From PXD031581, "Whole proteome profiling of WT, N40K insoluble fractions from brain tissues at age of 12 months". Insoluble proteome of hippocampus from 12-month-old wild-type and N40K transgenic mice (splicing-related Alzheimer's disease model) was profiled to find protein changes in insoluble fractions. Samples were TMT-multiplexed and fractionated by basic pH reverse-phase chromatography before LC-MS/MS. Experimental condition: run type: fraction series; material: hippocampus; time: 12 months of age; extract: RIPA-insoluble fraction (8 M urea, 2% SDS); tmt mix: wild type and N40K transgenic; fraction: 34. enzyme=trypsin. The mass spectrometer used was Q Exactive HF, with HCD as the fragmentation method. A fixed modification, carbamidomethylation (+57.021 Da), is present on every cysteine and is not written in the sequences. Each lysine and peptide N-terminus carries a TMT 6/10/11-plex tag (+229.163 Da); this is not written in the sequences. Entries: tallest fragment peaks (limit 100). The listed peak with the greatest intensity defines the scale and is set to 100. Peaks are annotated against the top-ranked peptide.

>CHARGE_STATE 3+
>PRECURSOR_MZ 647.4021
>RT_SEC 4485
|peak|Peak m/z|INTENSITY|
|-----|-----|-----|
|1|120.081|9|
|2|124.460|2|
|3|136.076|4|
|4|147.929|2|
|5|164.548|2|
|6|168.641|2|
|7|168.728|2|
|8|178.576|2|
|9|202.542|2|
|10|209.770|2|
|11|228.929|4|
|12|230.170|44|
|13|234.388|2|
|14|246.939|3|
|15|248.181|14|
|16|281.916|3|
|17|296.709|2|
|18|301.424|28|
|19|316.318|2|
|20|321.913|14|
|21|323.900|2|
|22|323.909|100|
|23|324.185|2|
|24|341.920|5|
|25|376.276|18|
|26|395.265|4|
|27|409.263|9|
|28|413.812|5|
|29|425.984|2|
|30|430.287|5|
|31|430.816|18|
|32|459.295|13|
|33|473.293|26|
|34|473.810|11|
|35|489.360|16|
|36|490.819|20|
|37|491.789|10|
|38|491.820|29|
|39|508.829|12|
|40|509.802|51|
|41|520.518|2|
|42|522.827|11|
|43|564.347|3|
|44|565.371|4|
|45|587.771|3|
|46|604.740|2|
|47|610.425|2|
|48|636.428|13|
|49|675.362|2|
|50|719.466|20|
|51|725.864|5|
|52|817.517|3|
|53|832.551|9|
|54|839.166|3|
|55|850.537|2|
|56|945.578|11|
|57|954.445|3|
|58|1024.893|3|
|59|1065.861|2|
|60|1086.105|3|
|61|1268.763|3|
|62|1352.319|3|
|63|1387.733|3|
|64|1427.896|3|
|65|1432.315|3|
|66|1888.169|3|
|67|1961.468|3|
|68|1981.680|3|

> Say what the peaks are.
ion	m/z
immonium F	120.08
cleaved tag	230.17
y1	376.28
b3^2	409.26
b4^2	473.29
y2	489.36
b5^2	522.83
y3	636.43
y4-CH4SO	719.47
b3	817.52
y5-CH4SO	832.55
b4	945.58

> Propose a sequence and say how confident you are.
KTEQVIM(+15.99)FLK (99%)

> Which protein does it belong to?
Serine/threonine-protein phosphatase 6 regulatory subunit 2 (Ppp6r2, Q8R3Q2), residues 135 to 144.

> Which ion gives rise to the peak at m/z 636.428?
The ion at m/z 636.428 is y3, corresponding to the last 3 residues (FLK), charge 1+.

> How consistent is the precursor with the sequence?
Calculation gives m/z 647.4001, hence an error of +3.1 ppm.

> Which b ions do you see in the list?
b3, b4 and b5.